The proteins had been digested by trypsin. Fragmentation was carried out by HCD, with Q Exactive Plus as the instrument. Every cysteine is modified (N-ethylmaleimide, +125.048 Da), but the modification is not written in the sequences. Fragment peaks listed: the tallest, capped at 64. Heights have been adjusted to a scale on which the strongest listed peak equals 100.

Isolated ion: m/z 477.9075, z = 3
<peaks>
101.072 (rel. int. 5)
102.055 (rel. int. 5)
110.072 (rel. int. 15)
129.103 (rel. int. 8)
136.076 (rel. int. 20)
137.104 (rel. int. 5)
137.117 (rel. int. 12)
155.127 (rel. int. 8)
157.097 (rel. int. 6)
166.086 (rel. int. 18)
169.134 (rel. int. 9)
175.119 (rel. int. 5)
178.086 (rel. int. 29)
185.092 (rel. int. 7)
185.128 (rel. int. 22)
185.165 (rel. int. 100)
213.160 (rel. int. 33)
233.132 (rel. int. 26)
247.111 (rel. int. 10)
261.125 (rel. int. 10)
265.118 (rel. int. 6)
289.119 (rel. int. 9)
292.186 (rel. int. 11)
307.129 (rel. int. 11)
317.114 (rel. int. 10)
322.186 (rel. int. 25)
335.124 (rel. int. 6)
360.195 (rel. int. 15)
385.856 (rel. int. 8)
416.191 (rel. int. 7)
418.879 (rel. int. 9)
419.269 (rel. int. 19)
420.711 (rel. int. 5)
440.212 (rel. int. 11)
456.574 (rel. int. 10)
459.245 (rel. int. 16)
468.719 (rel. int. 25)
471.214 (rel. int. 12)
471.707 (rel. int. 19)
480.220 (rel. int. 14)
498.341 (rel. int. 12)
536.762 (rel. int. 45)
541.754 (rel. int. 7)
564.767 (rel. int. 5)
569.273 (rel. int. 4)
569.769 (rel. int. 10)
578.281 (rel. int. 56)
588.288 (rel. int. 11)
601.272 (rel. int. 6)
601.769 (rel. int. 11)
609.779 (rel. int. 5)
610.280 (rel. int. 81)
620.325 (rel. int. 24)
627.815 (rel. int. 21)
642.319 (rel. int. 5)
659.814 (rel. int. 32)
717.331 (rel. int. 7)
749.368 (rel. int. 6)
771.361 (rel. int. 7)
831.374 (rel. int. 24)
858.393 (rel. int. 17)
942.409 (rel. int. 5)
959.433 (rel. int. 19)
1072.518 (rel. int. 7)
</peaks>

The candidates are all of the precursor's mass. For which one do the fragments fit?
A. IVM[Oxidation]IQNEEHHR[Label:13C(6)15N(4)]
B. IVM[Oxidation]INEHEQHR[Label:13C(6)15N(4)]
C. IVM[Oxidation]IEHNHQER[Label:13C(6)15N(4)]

The answer is A. Matches (b and y ions) = 15 for A, 10 for B and 9 for C.

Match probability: 99%
What each peak is: 101.072 Q immonium | 102.055 E immonium | 110.072 H immonium | 185.128 y1 | 185.165 a2 | 213.160 b2 | 233.132 internal M[Oxidation]I-CO | 247.111 internal VM[Oxidation] | 261.125 internal M[Oxidation]I | 322.186 y2 | 360.195 b3 | 416.191 y6++ | 440.212 y10+++ | 456.574 parent-CH4SO+++ | 459.245 y3 | 471.214 y7-H2O++ | 471.707 y7-NH3++ | 480.220 y7++ | 536.762 y8++ | 578.281 y9-CH4SO++ | 588.288 y4 | 601.272 y9-H2O++ | 601.769 y9-NH3++ | 610.280 y9++ | 627.815 y10-CH4SO++ | 659.814 y10++ | 717.331 y5 | 831.374 y6 | 942.409 y7-NH3 | 959.433 y7 | 1072.518 y8